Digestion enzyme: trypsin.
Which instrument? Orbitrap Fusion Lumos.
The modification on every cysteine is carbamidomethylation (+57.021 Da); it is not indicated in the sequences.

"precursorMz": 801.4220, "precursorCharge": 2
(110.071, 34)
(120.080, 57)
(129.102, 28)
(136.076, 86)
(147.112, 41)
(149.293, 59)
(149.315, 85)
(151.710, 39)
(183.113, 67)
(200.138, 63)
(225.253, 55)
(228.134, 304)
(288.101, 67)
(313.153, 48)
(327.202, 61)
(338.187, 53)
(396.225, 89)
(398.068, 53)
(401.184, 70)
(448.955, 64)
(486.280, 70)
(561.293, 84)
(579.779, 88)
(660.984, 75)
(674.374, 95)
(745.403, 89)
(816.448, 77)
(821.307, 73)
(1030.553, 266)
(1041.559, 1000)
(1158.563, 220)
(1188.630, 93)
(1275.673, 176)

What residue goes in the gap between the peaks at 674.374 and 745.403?
The gap equals 71.029 and corresponds to alanine (A), which has a residue mass of 71.037.

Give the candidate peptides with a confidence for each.
LNVSFPQAALGDEIK [90%]

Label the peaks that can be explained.
m/z 1041.559: b10
m/z 228.134: b2
m/z 1275.673: y12
m/z 674.374: y6
m/z 1188.630: y11
m/z 745.403: y7
m/z 396.225: b4-18
m/z 561.293: b5
m/z 816.448: y8
m/z 200.138: a2
m/z 327.202: b3
m/z 120.080: Imm-F
m/z 147.112: y1
m/z 129.102: y1-18

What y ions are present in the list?
y1, y6, y7, y8, y11 and y12.